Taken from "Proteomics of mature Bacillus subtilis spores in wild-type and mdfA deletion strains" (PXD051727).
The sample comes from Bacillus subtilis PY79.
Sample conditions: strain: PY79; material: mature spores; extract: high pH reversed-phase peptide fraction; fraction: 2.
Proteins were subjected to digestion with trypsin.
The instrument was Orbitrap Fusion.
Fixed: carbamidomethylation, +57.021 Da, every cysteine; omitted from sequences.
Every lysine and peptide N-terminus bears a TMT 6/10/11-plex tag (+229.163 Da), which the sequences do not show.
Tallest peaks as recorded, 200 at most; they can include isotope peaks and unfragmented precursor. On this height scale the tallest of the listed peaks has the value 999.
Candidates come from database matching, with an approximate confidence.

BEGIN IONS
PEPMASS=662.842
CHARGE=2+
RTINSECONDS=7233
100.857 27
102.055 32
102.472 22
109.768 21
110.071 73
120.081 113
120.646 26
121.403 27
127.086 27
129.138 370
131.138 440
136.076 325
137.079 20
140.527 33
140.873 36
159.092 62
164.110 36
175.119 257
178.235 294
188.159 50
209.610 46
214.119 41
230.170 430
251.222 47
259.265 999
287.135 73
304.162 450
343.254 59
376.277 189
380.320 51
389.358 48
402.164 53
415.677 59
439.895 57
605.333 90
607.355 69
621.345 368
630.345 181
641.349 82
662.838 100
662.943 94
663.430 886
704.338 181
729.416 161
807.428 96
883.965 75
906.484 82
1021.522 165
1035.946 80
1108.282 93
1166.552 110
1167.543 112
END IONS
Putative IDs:
* IYDWVDER, 99%
Modified residues: only the fixed ones
Elemental formula: C58[13C]4H90N13[15N]O18
Source protein: Menaquinol:cytochrome c reductase cytochrome b subunit (qcrB, P46912)
Protein positions: 5-12
Organism: Bacillus subtilis
Peak annotations: 102.06 -> imm E, 129.14 -> reporter ion, 131.14 -> reporter ion, 136.08 -> imm Y, 137.08 -> imm Y isotope, 159.09 -> imm W, 175.12 -> y1, 230.17 -> whole tag, 287.14 -> y2-17, 304.16 -> y2, 343.25 -> b1, 402.16 -> y3-17, 621.35 -> b3, 662.84 -> p^2+, 704.34 -> y5, 807.43 -> b4, 1021.52 -> b6